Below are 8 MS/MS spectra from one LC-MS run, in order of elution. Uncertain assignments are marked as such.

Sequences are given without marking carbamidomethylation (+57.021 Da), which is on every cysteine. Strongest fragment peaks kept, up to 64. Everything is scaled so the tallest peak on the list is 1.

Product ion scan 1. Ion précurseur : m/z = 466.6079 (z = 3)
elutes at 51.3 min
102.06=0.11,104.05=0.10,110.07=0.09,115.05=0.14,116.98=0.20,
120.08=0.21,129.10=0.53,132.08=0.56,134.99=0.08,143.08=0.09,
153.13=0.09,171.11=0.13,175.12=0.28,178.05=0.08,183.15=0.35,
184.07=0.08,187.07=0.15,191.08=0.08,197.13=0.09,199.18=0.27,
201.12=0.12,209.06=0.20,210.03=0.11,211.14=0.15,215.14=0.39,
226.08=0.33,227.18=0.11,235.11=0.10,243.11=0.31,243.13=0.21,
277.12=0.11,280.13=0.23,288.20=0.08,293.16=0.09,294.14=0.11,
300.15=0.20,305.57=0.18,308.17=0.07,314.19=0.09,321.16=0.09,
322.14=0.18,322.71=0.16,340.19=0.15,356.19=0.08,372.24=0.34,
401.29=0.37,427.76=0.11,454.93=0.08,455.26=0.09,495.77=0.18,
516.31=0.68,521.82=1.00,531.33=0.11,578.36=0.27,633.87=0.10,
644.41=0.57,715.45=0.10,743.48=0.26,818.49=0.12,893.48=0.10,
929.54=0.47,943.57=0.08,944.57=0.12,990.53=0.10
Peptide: NQLLGEVKDLLR
Reliability: 0.99
PTMs: none
Error: -1.4 ppm
Share of listed intensity explained: 51%
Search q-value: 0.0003
Peak labels: immonium E = 102.06 | int(LG) = 171.11 | y1 = 175.12 | int(GE) = 187.07 | int(LL-CO) = 199.18 | b2-NH3 = 226.08 | int(LL) = 227.18 | b2 = 243.11 | y2 = 288.20 | int(LGE) = 300.15 | y5-NH3++ = 314.19 | y5++ = 322.71 | b3 = 356.19 | y6++ = 372.24 | y3 = 401.29 | y7-H2O++ = 427.76 | y4 = 516.31 | y9++ = 521.82 | y10++ = 578.36 | y11-NH3++ = 633.87 | y5 = 644.41 | y6 = 743.48 | y8 = 929.54

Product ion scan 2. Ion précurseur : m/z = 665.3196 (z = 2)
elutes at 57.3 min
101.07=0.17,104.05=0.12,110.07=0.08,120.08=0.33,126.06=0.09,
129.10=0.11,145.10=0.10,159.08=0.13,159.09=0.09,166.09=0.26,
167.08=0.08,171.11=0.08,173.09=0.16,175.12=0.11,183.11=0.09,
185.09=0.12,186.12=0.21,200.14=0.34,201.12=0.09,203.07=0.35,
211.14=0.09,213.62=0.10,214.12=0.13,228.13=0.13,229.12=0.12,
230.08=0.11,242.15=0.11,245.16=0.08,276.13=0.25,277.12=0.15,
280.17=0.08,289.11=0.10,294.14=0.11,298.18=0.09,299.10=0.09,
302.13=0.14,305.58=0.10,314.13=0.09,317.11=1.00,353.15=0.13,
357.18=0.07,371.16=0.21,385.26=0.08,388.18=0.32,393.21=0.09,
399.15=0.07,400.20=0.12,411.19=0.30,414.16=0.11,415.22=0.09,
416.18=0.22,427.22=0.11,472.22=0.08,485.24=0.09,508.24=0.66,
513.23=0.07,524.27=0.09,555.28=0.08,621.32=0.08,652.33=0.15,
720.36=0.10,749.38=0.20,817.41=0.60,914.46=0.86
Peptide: SDNVPPPTDLQF
Reliability: 0.99
PTMs: none
Error: -0.1 ppm
Share of listed intensity explained: 62%
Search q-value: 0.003
Peak labels: immonium Q = 101.07 | immonium F = 120.08 | y1 = 166.09 | b2 = 203.07 | y2-H2O = 276.13 | y2-NH3 = 277.12 | a3 = 289.11 | y2 = 294.14 | b3-H2O = 299.10 | int(PTD) = 314.13 | b3 = 317.11 | int(DLQ) = 357.18 | a4 = 388.18 | int(PPPT) = 393.21 | b4-NH3 = 399.15 | int(PPTD) = 411.19 | b4 = 416.18 | int(PTDL) = 427.22 | a5 = 485.24 | int(PPPTD) = 508.24 | b5 = 513.23 | int(PPTDL) = 524.27 | int(PTDLQ) = 555.28 | int(PPPTDL) = 621.32 | int(PPTDLQ) = 652.33 | y6 = 720.36 | y7 = 817.41 | y8 = 914.46

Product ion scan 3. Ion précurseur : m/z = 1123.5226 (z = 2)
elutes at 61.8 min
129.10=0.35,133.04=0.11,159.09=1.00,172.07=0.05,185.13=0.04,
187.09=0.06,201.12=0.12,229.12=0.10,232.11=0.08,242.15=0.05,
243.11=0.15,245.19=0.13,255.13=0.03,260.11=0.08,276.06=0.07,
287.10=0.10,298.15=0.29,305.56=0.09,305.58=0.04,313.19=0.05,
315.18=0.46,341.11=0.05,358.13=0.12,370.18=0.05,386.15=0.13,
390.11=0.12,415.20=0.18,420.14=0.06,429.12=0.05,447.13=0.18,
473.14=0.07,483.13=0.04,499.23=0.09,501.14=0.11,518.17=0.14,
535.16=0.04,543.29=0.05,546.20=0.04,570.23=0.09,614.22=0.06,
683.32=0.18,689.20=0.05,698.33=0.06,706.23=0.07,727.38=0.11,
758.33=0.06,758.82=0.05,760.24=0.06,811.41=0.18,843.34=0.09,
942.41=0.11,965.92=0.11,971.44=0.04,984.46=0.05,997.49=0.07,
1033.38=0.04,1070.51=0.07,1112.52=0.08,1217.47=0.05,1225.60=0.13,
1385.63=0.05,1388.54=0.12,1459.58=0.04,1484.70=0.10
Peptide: DIWKPSPCQICVCDNGAIL
Reliability: 0.99
PTMs: only the fixed ones
Error: -1.0 ppm
Share of listed intensity explained: 53%
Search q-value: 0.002
Peak labels: immonium C(cam) = 133.04 | immonium W = 159.09 | a2 = 201.12 | b2 = 229.12 | int(GAI) = 242.15 | int(NGA) = 243.11 | y2 = 245.19 | int(DNG) = 287.10 | int(KPS) = 313.19 | int(DNGA) = 358.13 | int(PCQ) = 386.15 | int(CDN) = 390.11 | b3 = 415.20 | int(CVC) = 420.14 | int(CDNG) = 447.13 | int(PCQI) = 499.23 | int(CVCD) = 535.16 | b4 = 543.29 | int(PSPCQ) = 570.23 | int(PSPCQI) = 683.32 | b6 = 727.38 | int(PCQICV) = 758.33 | b16++ = 965.92 | b8 = 984.46 | b9 = 1112.52 | b10 = 1225.60 | b11 = 1385.63 | b12 = 1484.70

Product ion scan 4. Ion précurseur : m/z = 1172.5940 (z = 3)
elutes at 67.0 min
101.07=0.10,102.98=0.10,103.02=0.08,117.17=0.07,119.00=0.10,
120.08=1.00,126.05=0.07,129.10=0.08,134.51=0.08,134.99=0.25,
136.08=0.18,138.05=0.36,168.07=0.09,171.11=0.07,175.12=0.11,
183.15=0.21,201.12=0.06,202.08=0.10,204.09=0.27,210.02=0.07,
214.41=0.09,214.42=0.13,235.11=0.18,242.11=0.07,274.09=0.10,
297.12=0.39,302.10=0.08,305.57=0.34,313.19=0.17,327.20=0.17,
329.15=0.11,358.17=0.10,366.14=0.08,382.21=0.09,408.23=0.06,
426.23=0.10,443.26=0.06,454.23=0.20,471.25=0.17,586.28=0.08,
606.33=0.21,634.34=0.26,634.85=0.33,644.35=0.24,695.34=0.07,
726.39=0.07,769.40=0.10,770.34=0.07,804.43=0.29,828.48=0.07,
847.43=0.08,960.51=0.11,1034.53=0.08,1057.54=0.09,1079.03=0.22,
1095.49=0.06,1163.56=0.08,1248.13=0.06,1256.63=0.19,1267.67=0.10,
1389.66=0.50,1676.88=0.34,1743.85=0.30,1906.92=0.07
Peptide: LGSNVDFRIPTRHLYPSGLPEEYSFLTTFR with an M+3 precursor
Reliability: 0.70
Alternative assignments: LGSN(deam)VDFRIPTRHLYPSGLPEEYSFLTTFR with an M+2 precursor - 0.20
The extra dalton could be deamidation or an isotope peak.
Peak labels (first sequence): immonium F = 120.08 | immonium Y = 136.08 | b2 = 171.11 | y1 = 175.12 | int(PSG) = 242.11 | int(GSNV) = 358.17 | a5 = 443.26 | b5-NH3 = 454.23 | b5 = 471.25 | b6 = 586.28 | y11++ = 695.34 | y8 = 1034.53 | y18++ = 1079.03 | y9 = 1163.56 | y11 = 1389.66 | y15 = 1743.85 | y16 = 1906.92

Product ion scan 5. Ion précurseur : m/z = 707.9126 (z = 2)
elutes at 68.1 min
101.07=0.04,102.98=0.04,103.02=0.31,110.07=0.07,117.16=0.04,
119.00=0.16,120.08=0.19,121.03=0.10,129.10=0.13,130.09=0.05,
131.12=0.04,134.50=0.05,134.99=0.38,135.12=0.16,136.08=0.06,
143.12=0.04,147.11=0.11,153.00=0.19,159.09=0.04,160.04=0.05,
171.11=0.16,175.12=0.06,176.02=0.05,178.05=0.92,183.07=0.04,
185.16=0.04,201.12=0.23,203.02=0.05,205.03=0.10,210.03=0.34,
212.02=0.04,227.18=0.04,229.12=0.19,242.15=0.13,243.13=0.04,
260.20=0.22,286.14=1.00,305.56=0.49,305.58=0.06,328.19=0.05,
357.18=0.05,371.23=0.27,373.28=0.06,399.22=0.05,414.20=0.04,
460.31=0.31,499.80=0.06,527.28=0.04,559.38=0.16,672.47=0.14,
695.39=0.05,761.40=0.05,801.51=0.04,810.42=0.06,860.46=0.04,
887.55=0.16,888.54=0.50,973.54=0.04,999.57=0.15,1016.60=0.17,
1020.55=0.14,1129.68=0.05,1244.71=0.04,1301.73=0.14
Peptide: IGDLQSQ(deam)IVSLLK
Reliability: 0.99
PTMs: deamidation on Q7
Error: +1.9 ppm
Share of listed intensity explained: 43%
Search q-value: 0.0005
Peak labels: immonium Q = 101.07 | y1-H2O = 129.10 | y1-NH3 = 130.09 | a2 = 143.12 | y1 = 147.11 | b2 = 171.11 | y2 = 260.20 | b3 = 286.14 | int(DLQ) = 357.18 | a4 = 371.23 | y3 = 373.28 | b4 = 399.22 | int(GDLQ) = 414.20 | y4 = 460.31 | y9-H2O++ = 499.80 | b5 = 527.28 | y5 = 559.38 | y6 = 672.47 | y7 = 801.51 | y8 = 888.54 | y9-NH3 = 999.57 | y9 = 1016.60 | y10 = 1129.68 | y11 = 1244.71 | y12 = 1301.73

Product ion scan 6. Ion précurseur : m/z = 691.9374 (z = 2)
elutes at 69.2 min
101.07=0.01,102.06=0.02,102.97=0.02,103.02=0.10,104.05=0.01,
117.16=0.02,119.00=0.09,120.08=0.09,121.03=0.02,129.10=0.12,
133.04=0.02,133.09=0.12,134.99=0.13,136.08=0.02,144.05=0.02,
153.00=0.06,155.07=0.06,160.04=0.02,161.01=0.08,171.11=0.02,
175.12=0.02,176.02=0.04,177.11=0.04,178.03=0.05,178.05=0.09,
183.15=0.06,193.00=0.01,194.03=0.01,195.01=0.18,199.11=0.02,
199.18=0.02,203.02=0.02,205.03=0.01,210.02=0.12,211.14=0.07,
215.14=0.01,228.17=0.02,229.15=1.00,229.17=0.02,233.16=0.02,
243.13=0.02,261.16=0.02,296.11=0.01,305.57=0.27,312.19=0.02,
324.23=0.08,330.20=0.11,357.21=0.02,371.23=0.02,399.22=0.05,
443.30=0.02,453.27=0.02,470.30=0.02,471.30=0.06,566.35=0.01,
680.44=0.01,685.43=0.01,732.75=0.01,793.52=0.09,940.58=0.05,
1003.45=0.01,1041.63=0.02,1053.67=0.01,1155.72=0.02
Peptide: VKELPLIFITPL
Reliability: 0.99
PTMs: none
Error: +1.3 ppm
Share of listed intensity explained: 48%
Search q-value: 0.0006
Peak labels: immonium E = 102.06 | immonium F = 120.08 | int(TP-CO) = 171.11 | int(TP) = 199.11 | b2-NH3 = 211.14 | int(IT) = 215.14 | b2 = 228.17 | y2 = 229.15 | int(IF-CO) = 233.16 | int(EL) = 243.13 | int(IF) = 261.16 | y3-H2O = 312.19 | int(LPL) = 324.23 | y3 = 330.20 | b3 = 357.21 | int(KEL) = 371.23 | b4-NH3 = 453.27 | b4 = 470.30 | int(PLIF) = 471.30 | b6 = 680.44 | y6-H2O = 685.43 | b7 = 793.52 | b8 = 940.58 | b9 = 1053.67 | y10 = 1155.72

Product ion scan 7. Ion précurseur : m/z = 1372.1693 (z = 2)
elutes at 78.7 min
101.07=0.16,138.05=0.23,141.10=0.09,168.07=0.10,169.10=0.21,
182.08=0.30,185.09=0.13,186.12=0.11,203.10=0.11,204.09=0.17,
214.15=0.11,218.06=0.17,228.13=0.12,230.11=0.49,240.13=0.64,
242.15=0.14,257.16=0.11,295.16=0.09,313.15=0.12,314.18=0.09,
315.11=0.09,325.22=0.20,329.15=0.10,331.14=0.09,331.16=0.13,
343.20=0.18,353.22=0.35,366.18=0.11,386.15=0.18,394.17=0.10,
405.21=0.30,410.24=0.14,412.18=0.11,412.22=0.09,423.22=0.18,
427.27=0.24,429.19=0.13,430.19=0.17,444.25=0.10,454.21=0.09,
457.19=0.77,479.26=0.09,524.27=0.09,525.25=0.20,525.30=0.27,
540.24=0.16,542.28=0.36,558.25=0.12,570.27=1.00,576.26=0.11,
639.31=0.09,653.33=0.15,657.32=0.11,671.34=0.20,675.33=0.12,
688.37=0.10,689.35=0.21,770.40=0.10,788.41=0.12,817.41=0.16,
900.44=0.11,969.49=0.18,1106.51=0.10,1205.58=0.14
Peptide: GCPAALPLSNLYETMGVVGSTTTQLY
Reliability: 0.90
PTMs: only the fixed ones
Error: -0.1 ppm
Share of listed intensity explained: 51%
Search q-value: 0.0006
Peak labels: immonium Q = 101.07 | y1 = 182.08 | b2 = 218.06 | int(PAA) = 240.13 | y2 = 295.16 | int(TTQ-H2O) = 313.15 | b3 = 315.11 | int(TTQ) = 331.16 | int(TQL) = 343.20 | int(PAAL) = 353.22 | b4 = 386.15 | y3-H2O = 405.21 | int(PLSN) = 412.22 | y3 = 423.22 | a5 = 429.19 | int(TTQL) = 444.25 | b5 = 457.19 | y4 = 524.27 | int(PLSNL) = 525.30 | a6 = 542.28 | b6 = 570.27 | int(PLSNLY) = 688.37 | y9 = 969.49

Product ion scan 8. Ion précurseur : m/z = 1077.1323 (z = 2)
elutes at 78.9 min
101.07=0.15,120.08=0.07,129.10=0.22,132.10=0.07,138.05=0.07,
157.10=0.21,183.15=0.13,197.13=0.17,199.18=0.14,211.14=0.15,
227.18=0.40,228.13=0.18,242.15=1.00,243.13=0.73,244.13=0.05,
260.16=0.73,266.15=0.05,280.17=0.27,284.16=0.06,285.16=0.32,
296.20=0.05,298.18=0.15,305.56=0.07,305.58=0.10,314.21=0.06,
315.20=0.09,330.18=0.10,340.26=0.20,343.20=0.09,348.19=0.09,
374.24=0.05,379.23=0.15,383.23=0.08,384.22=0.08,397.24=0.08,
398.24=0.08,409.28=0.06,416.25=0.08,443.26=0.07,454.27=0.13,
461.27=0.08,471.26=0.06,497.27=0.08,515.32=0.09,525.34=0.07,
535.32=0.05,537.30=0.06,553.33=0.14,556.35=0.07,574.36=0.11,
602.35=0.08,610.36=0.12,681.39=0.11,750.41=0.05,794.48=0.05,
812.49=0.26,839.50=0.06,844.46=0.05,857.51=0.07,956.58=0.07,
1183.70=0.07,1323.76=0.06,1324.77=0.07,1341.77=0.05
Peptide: LLLFSPSVVNLGTPLSVGVQL
Reliability: 0.99
PTMs: none
Error: -0.3 ppm
Share of listed intensity explained: 75%
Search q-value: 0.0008
Peak labels: immonium Q = 101.07 | immonium F = 120.08 | y1 = 132.10 | a2 = 199.18 | b2 = 227.18 | y2-H2O = 242.15 | y2-NH3 = 243.13 | int(SVG) = 244.13 | y2 = 260.16 | int(PSV-H2O) = 266.15 | int(PLS-H2O) = 280.17 | int(PSV) = 284.16 | int(NLG) = 285.16 | int(PLS) = 298.18 | int(LFS-H2O) = 330.18 | b3 = 340.26 | int(SVGV) = 343.20 | int(LFS) = 348.19 | int(LLF) = 374.24 | int(PSVV) = 383.23 | int(VNLG) = 384.22 | int(PLSV) = 397.24 | y4-H2O = 398.24 | y4 = 416.25 | int(PLSVG) = 454.27 | int(LLFS) = 461.27 | int(PSVVN) = 497.27 | y5 = 515.32 | int(PLSVGV) = 553.33 | b5-H2O = 556.35 | b5 = 574.36 | y6 = 602.35 | int(PSVVNL) = 610.36 | y8-H2O = 794.48 | y8 = 812.49 | b8-H2O = 839.50 | b8 = 857.51 | b9 = 956.58 | b11 = 1183.70 | b13-H2O = 1323.76 | b13-H2O 13C = 1324.77 | b13 = 1341.77

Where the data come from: The specimen is from Mus musculus. Sample conditions: treatment: pulsed SILAC heavy lysine diet. Digestion was done with trypsin. Which fragmentation method? HCD.